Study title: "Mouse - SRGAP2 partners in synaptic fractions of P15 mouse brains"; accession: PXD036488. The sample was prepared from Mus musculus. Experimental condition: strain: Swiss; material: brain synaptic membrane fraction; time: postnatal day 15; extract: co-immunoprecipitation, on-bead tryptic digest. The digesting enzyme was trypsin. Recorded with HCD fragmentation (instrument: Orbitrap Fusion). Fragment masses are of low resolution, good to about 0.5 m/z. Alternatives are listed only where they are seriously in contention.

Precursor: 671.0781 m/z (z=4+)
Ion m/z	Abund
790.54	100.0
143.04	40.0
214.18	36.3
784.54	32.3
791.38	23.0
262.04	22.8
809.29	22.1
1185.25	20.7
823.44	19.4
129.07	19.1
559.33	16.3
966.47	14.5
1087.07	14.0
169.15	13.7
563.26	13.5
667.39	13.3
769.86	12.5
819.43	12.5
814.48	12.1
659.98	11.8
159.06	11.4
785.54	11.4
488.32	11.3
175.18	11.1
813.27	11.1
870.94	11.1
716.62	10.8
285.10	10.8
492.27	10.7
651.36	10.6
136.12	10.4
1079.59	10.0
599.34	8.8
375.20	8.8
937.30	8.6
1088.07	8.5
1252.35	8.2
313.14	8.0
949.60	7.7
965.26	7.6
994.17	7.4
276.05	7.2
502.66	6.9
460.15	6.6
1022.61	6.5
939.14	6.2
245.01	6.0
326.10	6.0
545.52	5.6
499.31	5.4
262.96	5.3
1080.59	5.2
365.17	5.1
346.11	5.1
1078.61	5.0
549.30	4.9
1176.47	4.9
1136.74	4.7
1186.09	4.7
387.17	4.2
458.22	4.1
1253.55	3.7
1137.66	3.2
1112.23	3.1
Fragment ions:
276.05 → y2
492.27 → y4
563.26 → y5
809.29 → y7
937.30 → y8
1022.61 → y17²⁺
1136.74 → y19²⁺
1185.25 → y20²⁺
790.54 → y20³⁺
870.94 → y23³⁺
143.04 → b2
214.18 → b3
313.14 → b4
129.07 → y1-H2O
387.17 → y3-H2O
784.54 → y20-H2O³⁺
814.48 → b15-H2O²⁺
823.44 → b15²⁺ or y21³⁺
Sequences that fit:
#1 AAAVPVEFKEHHLSEVQN(+0.98)MASEEK [probable]
PTMs: deamidation on N18
Molecular formula: C116H181N31O40S
Calculated monoisotopic mass: 2680.2803 Da
Mass error: +1.1 ppm
Protein: Isocitrate dehydrogenase [NAD] subunit, mitochondrial (Idh3b, Q91VA7)